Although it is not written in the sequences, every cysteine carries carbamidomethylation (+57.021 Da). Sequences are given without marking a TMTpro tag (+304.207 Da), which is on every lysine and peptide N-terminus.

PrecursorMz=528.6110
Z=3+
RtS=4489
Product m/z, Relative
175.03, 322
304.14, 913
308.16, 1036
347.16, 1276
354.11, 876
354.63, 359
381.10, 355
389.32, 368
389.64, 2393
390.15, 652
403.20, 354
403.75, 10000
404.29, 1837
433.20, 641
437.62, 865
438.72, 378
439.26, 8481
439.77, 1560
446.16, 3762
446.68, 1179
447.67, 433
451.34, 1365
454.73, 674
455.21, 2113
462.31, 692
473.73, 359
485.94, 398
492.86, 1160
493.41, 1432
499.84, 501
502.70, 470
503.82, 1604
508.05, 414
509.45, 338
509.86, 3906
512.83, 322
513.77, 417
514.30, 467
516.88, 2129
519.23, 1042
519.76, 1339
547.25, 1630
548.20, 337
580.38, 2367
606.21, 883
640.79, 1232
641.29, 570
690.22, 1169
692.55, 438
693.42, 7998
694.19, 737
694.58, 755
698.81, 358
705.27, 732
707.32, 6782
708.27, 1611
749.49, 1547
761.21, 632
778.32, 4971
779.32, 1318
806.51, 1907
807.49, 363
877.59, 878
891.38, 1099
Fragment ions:
y1	175.03
y2	304.14
y3	433.20
y4	547.25
y5	707.32
y5^2+	354.11
y6	778.32
y6^2+	389.64
y7	891.38
y7^2+	446.16
y8^2+	502.70
b2	509.45
b3	580.38
b4	693.42
b5	806.51
b5^2+	403.75
b6	877.59
b6^2+	439.26
b7^2+	519.76
b9^2+	640.79
y5-17	690.22
y4 isotope	548.20
y5 isotope	708.27
y6 isotope	779.32
b5 isotope	807.49
Likeliest peptide: FGAILACNEER (0.99)
Bonds covered: 9 of 10; From protein: Pirin (KY5_2463c, A0A291Q6X9); Protein positions: 36-46; Protein's organism: Streptomyces formicae; Measured neutral mass: 1582.811 Da; Order taken from the database: F1-G2

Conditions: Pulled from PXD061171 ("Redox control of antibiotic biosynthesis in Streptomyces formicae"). Biological source: Streptomyces formicae. Conditions of this sample: material: whole-cell biomass; medium: SFM agar; time: 5 days growth. Peptides were produced with trypsin as the protease. Fragmentation was carried out by CID, with Orbitrap Eclipse as the instrument. The fragment scans are low resolution (about ±0.5 m/z).